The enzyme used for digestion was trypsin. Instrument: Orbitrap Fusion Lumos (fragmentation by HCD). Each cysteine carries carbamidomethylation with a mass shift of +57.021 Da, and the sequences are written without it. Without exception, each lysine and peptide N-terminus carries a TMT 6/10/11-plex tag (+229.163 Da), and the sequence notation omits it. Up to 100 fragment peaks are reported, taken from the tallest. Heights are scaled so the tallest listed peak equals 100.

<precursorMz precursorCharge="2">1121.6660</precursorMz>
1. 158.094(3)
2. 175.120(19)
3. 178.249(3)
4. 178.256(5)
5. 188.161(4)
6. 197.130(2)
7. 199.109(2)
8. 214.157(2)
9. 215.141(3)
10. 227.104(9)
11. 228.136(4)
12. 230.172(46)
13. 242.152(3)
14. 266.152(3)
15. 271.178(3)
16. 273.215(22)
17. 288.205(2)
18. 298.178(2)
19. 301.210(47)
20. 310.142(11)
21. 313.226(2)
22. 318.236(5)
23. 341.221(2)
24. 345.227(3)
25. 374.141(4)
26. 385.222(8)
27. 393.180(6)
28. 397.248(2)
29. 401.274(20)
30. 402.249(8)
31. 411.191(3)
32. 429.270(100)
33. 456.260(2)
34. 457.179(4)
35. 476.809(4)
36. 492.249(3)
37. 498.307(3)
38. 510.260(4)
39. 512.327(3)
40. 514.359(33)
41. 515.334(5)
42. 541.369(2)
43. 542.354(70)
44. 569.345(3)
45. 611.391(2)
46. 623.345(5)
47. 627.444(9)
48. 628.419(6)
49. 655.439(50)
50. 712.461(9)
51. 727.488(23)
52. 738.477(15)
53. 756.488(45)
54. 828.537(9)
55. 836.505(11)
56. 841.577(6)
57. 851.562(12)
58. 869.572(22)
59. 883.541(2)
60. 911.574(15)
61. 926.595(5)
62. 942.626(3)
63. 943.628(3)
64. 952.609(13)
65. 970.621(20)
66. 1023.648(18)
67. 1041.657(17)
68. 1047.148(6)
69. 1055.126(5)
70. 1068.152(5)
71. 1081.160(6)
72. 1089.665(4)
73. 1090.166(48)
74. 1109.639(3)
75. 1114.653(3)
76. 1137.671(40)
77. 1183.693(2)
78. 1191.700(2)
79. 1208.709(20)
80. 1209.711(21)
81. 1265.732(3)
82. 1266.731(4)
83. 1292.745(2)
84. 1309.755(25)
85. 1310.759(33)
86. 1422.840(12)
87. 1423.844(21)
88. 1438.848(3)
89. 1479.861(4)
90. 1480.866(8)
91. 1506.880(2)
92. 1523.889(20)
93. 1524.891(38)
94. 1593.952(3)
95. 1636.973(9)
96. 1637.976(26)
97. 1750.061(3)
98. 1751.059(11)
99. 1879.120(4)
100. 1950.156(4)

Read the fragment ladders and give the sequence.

The neutral mass of the precursor (m/z 1121.6660, 2+) is 2241.317 Da.

y ions read from the C-terminal end; the starting point is water plus a proton (19.018):
y1 175.120: +156.102 = R
y2 288.205: +113.085 = L/I
y3 345.227: +57.022 = G
y4 402.249: +57.022 = G
y5 515.334: +113.085 = L/I
y6 628.419: +113.085 = L/I
y7 727.488: +99.069 = V
y8 828.537: +101.049 = T
The whole peptide (MH+) lies 1413.79 above the last y ion, matching an unassigned stretch

The b ions, taken from the N-terminus, build up from a proton (1.007):
b1 301.210: +300.203 = A with the terminal +229.16
b2 429.270: +128.060 = Q
b3 542.354: +113.084 = L/I
b4 655.439: +113.085 = L/I
b5 756.488: +101.049 = T
b6 869.572: +113.084 = L/I
b7 970.621: +101.049 = T
b8 1041.657: +71.036 = A

From b 1041.657, y 828.537 and the neutral mass: 373.14 = an unassigned stretch

Result: AQLLTLTA(373.14 Da)TVLLGGLR, incomplete where a mass is shown. L is written for L/I.

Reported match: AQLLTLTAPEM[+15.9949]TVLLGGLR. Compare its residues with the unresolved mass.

373.14 Da is PEM[+15.9949], whose residues add up to 373.131.
Its calculated mass is 2241.297 Da, and the precursor gives 2241.317.

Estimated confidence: 0.99
Marked peaks: 175.120 [y1] | 288.205 [y2] | 345.227 [y3] | 402.249 [y4] | 515.334 [y5] | 628.419 [y6] | 727.488 [y7] | 828.537 [y8] | 301.210 [b1] | 429.270 [b2] | 542.354 [b3] | 655.439 [b4] | 756.488 [b5] | 869.572 [b6] | 970.621 [b7] | 1041.657 [b8] | 158.094 [y1-NH3] | 271.178 [y2-NH3] | 385.222 [y4-NH3] | 498.307 [y5-NH3] | 611.391 [y6-NH3] | 911.574 [y9-CH4SO] | 1137.671 [y11-CH4SO] | 1208.709 [y12-CH4SO] | 1309.755 [y13-CH4SO] | 1422.840 [y14-CH4SO] | 1523.889 [y15-CH4SO] | 1636.973 [y16-CH4SO] | 1750.061 [y17-CH4SO] | 738.477 [b5-H2O] | 851.562 [b6-H2O] | 952.609 [b7-H2O] | 1023.648 [b8-H2O] | 273.215 [a1] | 401.274 [a2] | 514.359 [a3] | 627.444 [a4] | 841.577 [a6] | 942.626 [a7] | 1089.665 [prec-CH4SO^2] | 197.130 [int(LT-H2O)] | 199.109 [int(PE-CO)] | 214.157 [int(QL-CO)] | 215.141 [int(LT)] | 227.104 [int(PE)] | 228.136 [int(LGG)] | 242.152 [int(QL)] | 341.221 [int(LLGG)] | 374.141 [int(PEM[+15.9949])] | 230.172 [whole tag] | 943.628 [a7 13C] | 1209.711 [y12-CH4SO 13C] | 1310.759 [y13-CH4SO 13C]